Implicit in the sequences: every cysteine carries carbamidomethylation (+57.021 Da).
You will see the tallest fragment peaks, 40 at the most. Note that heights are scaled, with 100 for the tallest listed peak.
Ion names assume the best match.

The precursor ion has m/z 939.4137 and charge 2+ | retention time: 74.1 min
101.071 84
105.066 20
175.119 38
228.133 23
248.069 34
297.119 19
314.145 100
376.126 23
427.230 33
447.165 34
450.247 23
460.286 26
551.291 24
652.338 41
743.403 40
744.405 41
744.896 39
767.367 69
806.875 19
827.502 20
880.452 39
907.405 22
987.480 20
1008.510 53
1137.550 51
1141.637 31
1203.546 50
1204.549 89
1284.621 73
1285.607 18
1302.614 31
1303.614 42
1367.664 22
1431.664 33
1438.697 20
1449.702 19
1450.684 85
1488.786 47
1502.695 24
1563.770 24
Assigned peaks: y1 at 175.119 | y3 at 450.247 | y4 at 551.291 | y5 at 652.338 | y6 at 767.367 | y7 at 880.452 | y8 at 1008.510 | y9 at 1137.550 | y10 at 1284.621 | y11 at 1431.664 | y12 at 1502.695 | b2 at 248.069 | b3 at 376.126 | b4 at 447.165 | y11-CH4SO at 1367.664 | y12-CH4SO at 1438.697 | y13-H2O 2+ at 806.875 | prec-CH4SO 2+ at 907.405 | Q immonium at 101.071
Proposed peptides:
1. SCQAM(ox)FEQIDTTFQR 0.99
Modifications: oxidation on M5 | Theoretical neutral mass: 1876.8084 Da | Mass error: +2.4 ppm | Explained intensity: 47% | Backbone bonds with an ion: 12 of 14 | Residues whose order the peaks leave open: S1-C2, F13-Q14

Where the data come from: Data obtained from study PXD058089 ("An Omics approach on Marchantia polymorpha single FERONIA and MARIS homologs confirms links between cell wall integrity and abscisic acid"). Material from Marchantia polymorpha was analysed. Sample conditions: run type: fraction series; material: thallus with rhizoids; pooled conditions: Tak-1, Tak-2, Mpfer-1, Mpmri-1; extract: strong cation exchange fractionation; fraction: SCX fraction 5. Digestion enzyme: trypsin. Instrument: Q Exactive Plus; fragmentation: HCD.